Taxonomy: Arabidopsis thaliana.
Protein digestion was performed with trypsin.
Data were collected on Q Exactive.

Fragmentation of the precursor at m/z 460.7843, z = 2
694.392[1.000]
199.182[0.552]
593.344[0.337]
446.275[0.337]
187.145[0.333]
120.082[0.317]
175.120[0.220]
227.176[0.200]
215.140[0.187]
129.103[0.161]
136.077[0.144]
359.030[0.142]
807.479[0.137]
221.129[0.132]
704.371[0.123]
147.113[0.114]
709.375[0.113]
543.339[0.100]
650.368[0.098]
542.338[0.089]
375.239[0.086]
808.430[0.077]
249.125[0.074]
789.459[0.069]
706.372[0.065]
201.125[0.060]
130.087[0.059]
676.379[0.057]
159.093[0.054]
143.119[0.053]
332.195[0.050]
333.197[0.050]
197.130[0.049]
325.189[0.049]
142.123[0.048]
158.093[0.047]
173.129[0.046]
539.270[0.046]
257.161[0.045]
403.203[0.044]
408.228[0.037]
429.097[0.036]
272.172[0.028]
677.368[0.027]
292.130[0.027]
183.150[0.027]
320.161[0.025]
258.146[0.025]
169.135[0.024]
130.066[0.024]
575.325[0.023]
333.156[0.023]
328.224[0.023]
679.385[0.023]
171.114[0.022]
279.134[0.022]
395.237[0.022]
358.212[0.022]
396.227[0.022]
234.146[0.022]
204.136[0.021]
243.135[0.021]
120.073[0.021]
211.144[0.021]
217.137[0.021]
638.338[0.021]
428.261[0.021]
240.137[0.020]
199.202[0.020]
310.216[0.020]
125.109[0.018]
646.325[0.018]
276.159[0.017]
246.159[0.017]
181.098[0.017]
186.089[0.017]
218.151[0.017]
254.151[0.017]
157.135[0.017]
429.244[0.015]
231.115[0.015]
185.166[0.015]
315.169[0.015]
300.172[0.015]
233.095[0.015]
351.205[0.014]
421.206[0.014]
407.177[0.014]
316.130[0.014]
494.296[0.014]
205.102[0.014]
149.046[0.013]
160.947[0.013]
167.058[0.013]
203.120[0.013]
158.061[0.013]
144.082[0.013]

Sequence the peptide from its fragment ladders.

Precursor m/z 460.7843 at 2+ works out to 919.554 Da neutral mass.

y ladder from the C-terminus, baseline water + proton = 19.018:
y1 175.120: +156.102 = R
y3 375.239: +200.119 = a gap, perhaps L/I + S, or T + V
y4 446.275: +71.036 = A
y5 593.344: +147.069 = F
y6 694.392: +101.048 = T
y7 807.479: +113.087 = L/I
Step from the final y ion to the whole peptide (MH+): 113.08 = L/I

b ladder (N-terminus first), start = proton (1.007):
b2 227.176: +226.169 = possibly L/I + L/I
b3 328.224: +101.048 = T

From these steps alone: LLTFA[200.119 Da]R. Mass does not tell L from I, so L stands for either.

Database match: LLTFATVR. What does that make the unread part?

200.119 Da is TV, whose residues add up to 200.116.
Peptide mass: 919.549 Da (calculated).

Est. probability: 0.99
Peak labels:
imm(F) 120.08
y1-NH3+ 158.09
internal TV-CO 173.13
y1+ 175.12
internal LT-CO 187.15
internal LT-H2O 197.13
a2+ 199.18
internal TV 201.13
internal LT 215.14
internal TF-CO 221.13
b2+ 227.18
internal TF-H2O 231.12
internal TF 249.13
y2-NH3+ 257.16
b3-H2O+ 310.22
internal TFA 320.16
b3+ 328.22
y3-NH3+ 358.21
y3+ 375.24
y7-H2O++ 395.24
y4-H2O+ 428.26
y4-NH3+ 429.24
y4+ 446.28
y5+ 593.34
y6-H2O+ 676.38
y6-NH3+ 677.37
y6+ 694.39
y7-H2O+ 789.46
y7+ 807.48